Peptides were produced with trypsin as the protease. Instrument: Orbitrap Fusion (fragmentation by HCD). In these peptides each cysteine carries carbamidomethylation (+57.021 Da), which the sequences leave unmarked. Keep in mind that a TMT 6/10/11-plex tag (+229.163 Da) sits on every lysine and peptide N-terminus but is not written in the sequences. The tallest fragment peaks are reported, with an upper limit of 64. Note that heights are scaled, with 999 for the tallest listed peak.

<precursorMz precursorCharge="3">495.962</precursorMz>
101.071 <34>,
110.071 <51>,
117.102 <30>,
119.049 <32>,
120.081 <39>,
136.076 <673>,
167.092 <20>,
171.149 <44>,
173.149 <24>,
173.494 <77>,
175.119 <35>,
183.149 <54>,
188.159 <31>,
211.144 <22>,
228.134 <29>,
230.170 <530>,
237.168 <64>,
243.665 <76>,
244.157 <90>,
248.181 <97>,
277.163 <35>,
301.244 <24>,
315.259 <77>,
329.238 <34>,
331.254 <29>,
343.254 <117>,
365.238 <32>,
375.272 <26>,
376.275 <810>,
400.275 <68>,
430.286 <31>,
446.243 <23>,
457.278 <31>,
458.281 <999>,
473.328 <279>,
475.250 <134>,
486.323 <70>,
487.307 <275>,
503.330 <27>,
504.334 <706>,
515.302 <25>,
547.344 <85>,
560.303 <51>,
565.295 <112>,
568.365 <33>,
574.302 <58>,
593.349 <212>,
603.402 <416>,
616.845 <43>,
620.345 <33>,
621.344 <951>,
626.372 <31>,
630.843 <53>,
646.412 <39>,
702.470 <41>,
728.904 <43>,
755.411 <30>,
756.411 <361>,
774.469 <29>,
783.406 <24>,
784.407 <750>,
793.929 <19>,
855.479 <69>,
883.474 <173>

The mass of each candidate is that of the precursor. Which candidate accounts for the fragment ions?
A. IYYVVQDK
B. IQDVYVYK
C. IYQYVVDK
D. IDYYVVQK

The answer is D. The number of matched b and y ions is 2 for A, 2 for B, 2 for C and 9 for D.

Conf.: 99%
Identified fragments: {"y1+ +K": 376.275, "y2+ +Q": 504.334, "y3+ +V": 603.402, "y4+ +V": 702.470, "b1+ +I": 343.254, "b2+ +D": 458.281, "b3+ +Y": 621.344, "b4+ +Y": 784.407, "b5+ +V": 883.474, "y2-H2O+": 486.323, "y2-NH3+": 487.307, "y2-NH3++": 244.157, "a1+": 315.259, "a2+": 430.286, "a3+": 593.349, "a4+": 756.411, "a5+": 855.479, "internal VQ": 228.134, "Q immonium": 101.071, "Y immonium": 136.076, "tag ion": 230.170}